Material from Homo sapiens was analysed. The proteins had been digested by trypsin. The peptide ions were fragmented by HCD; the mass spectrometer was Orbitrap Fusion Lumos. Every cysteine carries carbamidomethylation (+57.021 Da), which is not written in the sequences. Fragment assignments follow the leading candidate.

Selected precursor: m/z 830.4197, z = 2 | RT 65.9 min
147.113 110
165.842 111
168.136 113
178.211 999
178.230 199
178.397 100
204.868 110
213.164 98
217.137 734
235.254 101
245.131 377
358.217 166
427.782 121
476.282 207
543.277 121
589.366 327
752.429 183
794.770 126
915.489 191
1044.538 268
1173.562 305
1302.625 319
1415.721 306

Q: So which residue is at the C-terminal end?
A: The residue is lysine (K).

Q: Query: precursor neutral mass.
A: 1658.825 Da. Working: subtract the proton mass 1.00728 from the m/z, then multiply by 2.

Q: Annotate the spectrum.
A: 147.113: y1; 217.137: a2; 245.131: b2; 358.217: b3; 476.282: y3; 589.366: y4; 752.429: y5; 915.489: y6; 1044.538: y7; 1173.562: y8; 1302.625: y9; 1415.721: y10

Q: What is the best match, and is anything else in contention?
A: MLLEEEYYLSK[+114.0429]K
How sure: 98%

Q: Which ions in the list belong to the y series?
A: y1, y3, y4, y5, y6, y7, y8, y9 and y10.

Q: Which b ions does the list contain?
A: b2 and b3.

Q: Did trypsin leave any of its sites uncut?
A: There are none.